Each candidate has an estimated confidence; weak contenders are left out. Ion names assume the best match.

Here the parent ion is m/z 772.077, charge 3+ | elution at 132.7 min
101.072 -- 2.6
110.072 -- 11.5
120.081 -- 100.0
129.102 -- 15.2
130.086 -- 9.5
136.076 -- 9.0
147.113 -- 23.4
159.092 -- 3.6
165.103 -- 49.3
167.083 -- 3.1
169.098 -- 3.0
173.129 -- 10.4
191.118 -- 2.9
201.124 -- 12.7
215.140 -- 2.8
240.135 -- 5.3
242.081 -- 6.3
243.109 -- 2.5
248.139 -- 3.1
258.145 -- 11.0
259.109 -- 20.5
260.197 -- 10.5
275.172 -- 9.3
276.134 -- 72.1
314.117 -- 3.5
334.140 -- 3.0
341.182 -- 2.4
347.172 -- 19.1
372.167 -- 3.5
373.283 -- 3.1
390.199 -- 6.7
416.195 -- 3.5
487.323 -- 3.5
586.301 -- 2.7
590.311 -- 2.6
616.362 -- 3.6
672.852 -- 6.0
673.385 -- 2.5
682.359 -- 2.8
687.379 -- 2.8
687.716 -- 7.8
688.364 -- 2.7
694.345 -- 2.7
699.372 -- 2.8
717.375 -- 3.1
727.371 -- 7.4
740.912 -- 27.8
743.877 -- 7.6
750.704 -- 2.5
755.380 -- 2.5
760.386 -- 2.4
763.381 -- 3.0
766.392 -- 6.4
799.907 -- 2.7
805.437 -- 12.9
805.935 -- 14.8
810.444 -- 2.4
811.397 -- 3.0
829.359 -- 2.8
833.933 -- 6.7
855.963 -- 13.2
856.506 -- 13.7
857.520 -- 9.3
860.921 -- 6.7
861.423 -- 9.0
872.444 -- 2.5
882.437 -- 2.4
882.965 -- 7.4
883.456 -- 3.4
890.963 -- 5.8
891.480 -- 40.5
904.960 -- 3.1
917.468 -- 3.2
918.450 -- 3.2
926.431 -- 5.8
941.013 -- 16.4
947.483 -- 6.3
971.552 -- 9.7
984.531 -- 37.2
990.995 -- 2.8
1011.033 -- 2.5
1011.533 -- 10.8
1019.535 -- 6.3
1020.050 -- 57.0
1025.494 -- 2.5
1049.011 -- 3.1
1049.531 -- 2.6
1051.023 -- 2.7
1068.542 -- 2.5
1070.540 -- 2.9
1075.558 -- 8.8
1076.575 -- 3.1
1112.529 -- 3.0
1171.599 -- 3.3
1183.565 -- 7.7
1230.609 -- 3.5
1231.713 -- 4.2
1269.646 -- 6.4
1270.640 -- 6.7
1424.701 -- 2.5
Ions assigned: 147.113 = y1 +K; 260.197 = y2 +I; 373.283 = y3 +L; 487.323 = y4 +N; 616.362 = y5 +Q[+0.9840]; 971.552 = y9; 805.437 = y15 2+; 855.963 = y16 2+ +T; 891.480 = y17 2+ +A; 941.013 = y18 2+ +V; 984.531 = y19 2+ +S; 1020.050 = y20 2+ +A; 276.134 = b2 +FQ; 347.172 = b3 +A; 129.102 = y1-H2O; 130.086 = y1-NH3; 882.965 = y17-NH3 2+; 1011.533 = y20-NH3 2+; 259.109 = b2-NH3; 416.195 = b4-H2O; 586.301 = b6-H2O; 1075.558 = b21-H2O 2+; 248.139 = a2; 240.135 = int. ASV-H2O; 243.109 = int. NGA; 258.145 = int. ASV; 101.072 = imm(Q); 120.081 = imm(F); 805.935 = y15 2+ 13C
Peptide call: FQASVATPRNAAENGAIQ[+0.9840]NLIK (confidence 85%); alternatively FQASVATPRNAAENGAIQN[+0.9840]LIK (confidence 10%)
Chemical formula: C100H164N30O33 | Intensity explained: 58% | Cleavages seen: 12 of 21 | Observed mass: 2313.209 Da

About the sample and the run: The sample comes from Homo sapiens. Conditions of this sample: method: Q Exactive, LC-MS/MS. Digestion was done with trypsin. Dissociation method: HCD.